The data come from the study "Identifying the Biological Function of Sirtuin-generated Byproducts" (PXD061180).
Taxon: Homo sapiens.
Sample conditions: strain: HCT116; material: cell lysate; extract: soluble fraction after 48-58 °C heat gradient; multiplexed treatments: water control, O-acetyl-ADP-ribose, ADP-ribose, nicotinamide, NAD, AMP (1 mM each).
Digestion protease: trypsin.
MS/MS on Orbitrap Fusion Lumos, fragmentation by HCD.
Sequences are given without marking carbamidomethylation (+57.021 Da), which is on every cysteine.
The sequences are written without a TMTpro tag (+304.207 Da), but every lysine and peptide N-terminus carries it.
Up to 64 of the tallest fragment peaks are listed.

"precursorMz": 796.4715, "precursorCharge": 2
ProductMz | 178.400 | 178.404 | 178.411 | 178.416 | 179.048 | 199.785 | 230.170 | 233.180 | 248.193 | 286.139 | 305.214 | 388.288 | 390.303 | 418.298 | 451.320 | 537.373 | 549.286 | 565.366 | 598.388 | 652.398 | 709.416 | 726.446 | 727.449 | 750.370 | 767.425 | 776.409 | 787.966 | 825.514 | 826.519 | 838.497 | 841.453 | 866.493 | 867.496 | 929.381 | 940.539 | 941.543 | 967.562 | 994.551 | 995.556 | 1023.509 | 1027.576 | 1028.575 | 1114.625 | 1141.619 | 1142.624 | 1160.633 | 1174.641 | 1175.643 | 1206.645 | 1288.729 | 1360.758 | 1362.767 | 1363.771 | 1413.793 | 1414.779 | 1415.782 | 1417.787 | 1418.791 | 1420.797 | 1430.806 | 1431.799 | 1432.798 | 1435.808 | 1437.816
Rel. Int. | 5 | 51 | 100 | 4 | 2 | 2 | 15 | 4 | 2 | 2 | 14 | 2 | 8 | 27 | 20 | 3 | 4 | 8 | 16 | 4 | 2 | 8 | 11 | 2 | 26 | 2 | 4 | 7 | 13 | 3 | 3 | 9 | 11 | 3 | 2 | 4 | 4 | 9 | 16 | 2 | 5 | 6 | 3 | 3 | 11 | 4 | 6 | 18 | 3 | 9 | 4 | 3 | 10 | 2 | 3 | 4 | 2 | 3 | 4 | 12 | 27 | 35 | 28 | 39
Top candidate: LFSDVQFK
How sure: 99%
Lower-ranked matches: none
Modifications: only the fixed ones | Mass error: +1.1 ppm | Intensity explained: 27% | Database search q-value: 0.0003 | Source protein: X-ray repair cross-complementing protein 6 (XRCC6, P12956) | Location: 153-160 | Protein's organism: Homo sapiens | Observed mass: 1590.928 Da | Cleavage: one end was not made by the enzyme | Residues the ladder does not order: none
Peak assignments:
451.320 → y1
598.388 → y2
726.446 → y3
825.514 → y4
940.539 → y5
1027.576 → y6
1174.641 → y7
418.298 → b1
565.366 → b2
652.398 → b3
767.425 → b4
866.493 → b5
994.551 → b6
1141.619 → b7
709.416 → y3-NH3
390.303 → a1
537.373 → a2
838.497 → a5
305.214 → tag ion